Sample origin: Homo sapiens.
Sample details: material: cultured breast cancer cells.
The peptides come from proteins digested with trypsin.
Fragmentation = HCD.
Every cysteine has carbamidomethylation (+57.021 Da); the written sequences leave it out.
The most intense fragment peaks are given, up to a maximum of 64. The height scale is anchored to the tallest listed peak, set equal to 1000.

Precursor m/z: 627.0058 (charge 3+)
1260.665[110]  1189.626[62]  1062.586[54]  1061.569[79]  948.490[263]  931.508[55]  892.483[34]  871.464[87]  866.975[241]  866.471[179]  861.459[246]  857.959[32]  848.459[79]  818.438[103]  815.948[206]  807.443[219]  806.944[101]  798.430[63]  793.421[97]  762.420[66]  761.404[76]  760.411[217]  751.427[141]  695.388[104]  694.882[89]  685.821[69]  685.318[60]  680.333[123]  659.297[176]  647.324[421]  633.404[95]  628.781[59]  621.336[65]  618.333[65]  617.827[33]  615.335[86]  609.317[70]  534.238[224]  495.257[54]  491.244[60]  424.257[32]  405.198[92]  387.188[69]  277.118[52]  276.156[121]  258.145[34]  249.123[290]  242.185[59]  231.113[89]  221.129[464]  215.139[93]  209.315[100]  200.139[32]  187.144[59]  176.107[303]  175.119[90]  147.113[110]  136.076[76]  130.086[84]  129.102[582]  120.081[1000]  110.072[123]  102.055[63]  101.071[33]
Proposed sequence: FTELKAQLSTILEEEK, 99%
Chemical formula: C84H139N19O29
Monoisotopic mass: 1877.9986 Da
Mass error: -1.6 ppm
Cleavages seen: 15 of 15
Protein: Focal adhesion kinase 1 (PTK2, Q05397)
Residues: 669-684
Organism: Homo sapiens
Measured neutral mass: 1877.996 Da
Order taken from the database: none
Explained peaks:
m/z 101.071: imm. Q
m/z 102.055: imm. E
m/z 120.081: imm. F
m/z 129.102: y1-H2O+
m/z 130.086: y1-NH3+
m/z 147.113: y1+
m/z 187.144: int(TI-CO)
m/z 200.139: int(KA)
m/z 215.139: int(TI)
m/z 221.129: a2+
m/z 231.113: b2-H2O+
m/z 242.185: int(LK)
m/z 249.123: b2+
m/z 258.145: y2-H2O+
m/z 276.156: y2+
m/z 387.188: y3-H2O+
m/z 405.198: y3+
m/z 491.244: b4+
m/z 534.238: y4+
m/z 621.336: p-NH3+++
m/z 647.324: y5+
m/z 694.882: y12++
m/z 695.388: y12++ 13C
m/z 751.427: y13++
m/z 760.411: y6+
m/z 793.421: b14-H2O++
m/z 806.944: y14-H2O++
m/z 807.443: y14-NH3++
m/z 815.948: y14++
m/z 818.438: b7+
m/z 857.959: b15-H2O++
m/z 861.459: y7+
m/z 866.471: y15++
m/z 866.975: y15++ 13C
m/z 948.490: y8+
m/z 1061.569: y9+
m/z 1189.626: y10+
m/z 1260.665: y11+